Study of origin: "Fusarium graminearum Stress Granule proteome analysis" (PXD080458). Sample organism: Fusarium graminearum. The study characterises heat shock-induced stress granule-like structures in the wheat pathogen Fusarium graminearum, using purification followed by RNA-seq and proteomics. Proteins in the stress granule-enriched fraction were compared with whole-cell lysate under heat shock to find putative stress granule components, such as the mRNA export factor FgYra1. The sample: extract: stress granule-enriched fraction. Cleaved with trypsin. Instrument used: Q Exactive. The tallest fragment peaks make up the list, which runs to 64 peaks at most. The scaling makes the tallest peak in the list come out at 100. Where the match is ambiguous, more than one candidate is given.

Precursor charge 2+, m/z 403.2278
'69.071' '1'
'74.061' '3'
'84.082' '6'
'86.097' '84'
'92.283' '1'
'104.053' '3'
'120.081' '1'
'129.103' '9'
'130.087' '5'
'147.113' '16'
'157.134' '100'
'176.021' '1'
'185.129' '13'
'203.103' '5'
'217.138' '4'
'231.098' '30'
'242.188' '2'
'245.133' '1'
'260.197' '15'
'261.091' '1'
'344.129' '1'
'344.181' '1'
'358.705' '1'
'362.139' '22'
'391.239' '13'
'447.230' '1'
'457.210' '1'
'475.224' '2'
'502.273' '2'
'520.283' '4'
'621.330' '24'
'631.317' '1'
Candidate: AITEMLK
Match probability: 99%
Elemental formula: C35H64N8O11S
Calculated mass: 804.4415 Da
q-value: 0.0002
Organism: Gibberella zeae
Order not fixed by the main ion series: A1-I2
What each peak is:
74.061 → Imm-T
84.082 → Imm-K-NH3
86.097 → Imm-L/I
104.053 → Imm-M
129.103 → y1-H2O+
130.087 → y1-NH3+
147.113 → y1+
157.134 → a2+
185.129 → b2+
203.103 → int(TE-CO)
217.138 → int(ML-CO)
231.098 → int(TE)
242.188 → y2-H2O+
245.133 → int(ML)
260.197 → y2+
261.091 → int(EM)
344.129 → int(TEM-H2O)
344.181 → int(ITE)
358.705 → y6-H2O++
362.139 → int(TEM)
391.239 → y3+
475.224 → int(ITEM)
502.273 → y4-H2O+
520.283 → y4+
621.330 → y5+